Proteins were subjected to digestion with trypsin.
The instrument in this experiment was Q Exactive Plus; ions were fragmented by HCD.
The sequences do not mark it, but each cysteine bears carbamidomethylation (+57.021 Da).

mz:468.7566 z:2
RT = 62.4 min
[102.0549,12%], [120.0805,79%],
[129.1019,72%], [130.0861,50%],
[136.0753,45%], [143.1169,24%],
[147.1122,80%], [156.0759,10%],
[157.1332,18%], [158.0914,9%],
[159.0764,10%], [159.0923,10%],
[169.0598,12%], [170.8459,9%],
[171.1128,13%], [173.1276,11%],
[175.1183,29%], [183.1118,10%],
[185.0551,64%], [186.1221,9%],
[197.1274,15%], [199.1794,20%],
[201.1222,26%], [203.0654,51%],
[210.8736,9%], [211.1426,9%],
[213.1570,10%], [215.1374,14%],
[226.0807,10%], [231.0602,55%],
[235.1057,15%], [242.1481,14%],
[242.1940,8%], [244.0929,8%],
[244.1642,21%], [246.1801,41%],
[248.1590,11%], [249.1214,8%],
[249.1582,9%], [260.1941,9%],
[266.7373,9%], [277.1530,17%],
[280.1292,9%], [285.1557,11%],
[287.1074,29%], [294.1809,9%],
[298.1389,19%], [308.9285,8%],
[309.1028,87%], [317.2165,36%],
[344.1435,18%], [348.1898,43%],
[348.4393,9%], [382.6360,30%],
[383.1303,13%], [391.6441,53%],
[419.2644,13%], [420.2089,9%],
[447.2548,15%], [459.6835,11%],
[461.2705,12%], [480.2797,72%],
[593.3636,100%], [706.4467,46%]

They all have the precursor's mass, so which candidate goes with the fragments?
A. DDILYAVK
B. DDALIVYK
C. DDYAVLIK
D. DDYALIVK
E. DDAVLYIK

The peptide is DDILYAVK (A). b and y ions matched: 8 for A, 3 for B, 4 for C, 4 for D and 4 for E.

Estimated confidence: 0.99
Peak identities:
129.10 → y1-H2O
130.09 → y1-NH3
136.08 → immonium Y
147.11 → y1
203.07 → a2
231.06 → b2
246.18 → y2
317.22 → y3
344.14 → b3
348.19 → int LYA
447.25 → int LYAV
461.27 → int ILYA
480.28 → y4
593.36 → y5
706.45 → y6